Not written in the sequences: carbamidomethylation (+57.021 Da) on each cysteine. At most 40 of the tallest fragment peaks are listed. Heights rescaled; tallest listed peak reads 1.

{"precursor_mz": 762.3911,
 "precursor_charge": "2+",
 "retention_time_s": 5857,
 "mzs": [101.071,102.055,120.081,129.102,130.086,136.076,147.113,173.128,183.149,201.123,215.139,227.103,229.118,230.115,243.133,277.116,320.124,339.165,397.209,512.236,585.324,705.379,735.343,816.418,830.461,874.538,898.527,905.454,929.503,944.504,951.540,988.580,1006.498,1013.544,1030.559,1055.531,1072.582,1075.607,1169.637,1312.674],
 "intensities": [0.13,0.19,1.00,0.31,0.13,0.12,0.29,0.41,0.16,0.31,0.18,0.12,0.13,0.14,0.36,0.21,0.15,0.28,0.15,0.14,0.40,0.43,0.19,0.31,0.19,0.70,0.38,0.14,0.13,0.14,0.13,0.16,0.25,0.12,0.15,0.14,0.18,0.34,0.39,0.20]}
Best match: GDFESNPFVTAVLK (0.90)
Modifications: none
Chemical formula: C70H106N16O22
Calculated mass: 1522.7668 Da
Share of listed intensity explained: 33%
Cleavages seen: 5 of 13
Peak identities:
y1	147.113
y8	874.538
y9	988.580
y10	1075.607
b3	320.124
y1-H2O	129.102
y1-NH3	130.086
E immonium	102.055
F immonium	120.081

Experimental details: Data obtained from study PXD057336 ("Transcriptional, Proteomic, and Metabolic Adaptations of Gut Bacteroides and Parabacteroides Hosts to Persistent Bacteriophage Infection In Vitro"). Cleaved with trypsin. Fragment spectra were generated by HCD and measured on Orbitrap Exploris 480.